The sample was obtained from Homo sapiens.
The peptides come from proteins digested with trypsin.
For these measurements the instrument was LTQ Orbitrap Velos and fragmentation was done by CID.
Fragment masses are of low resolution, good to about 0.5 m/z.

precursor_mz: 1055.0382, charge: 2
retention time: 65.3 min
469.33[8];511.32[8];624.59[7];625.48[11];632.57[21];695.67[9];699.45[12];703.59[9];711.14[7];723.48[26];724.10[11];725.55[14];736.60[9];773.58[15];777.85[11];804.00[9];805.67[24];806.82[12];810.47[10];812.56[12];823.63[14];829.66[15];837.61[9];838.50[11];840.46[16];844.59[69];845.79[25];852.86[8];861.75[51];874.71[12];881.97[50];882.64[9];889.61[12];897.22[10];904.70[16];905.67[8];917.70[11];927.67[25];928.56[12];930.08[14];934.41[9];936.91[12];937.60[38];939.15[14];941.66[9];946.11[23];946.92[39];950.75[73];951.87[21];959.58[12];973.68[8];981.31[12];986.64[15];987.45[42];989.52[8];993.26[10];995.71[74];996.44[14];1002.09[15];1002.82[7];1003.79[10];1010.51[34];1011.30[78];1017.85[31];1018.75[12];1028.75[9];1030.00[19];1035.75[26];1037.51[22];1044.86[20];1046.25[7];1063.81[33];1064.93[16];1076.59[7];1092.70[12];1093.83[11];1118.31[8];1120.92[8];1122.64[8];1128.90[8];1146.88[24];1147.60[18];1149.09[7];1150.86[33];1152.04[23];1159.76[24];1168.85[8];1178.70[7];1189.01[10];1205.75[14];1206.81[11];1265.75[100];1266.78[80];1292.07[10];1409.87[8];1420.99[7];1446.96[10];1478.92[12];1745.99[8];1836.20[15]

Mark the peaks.
632.57	y(6)
844.59	y(8) +PD
959.58	y(9) +D
1159.76	y(11) +LS
511.32	b(4)
624.59	b(5) +L
723.48	b(6) +V
837.61	b(7) +N
950.75	b(8) +L
1063.81	b(9) +L
1150.86	b(10) +S
1265.75	b(11) +D
995.71	b(18)(2+)
695.67	a(6)
1035.75	a(9)
1046.25	precursor-H2O(2+)
845.79	y(8) 13C
951.87	b(8) 13C
1064.93	b(9) 13C
1152.04	b(10) 13C
1266.78	b(11) 13C

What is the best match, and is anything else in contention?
{"RPQELVNLLSDPDQGVEVT": "98%"}

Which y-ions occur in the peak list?
y6, y8, y9 and y11.

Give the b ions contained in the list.
b4, b5, b6, b7, b8, b9, b10, b11 and b18.

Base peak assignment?
m/z 1265.75 is due to b(11), that is, the first 11 residues (RPQELVNLLSD), charge 1+.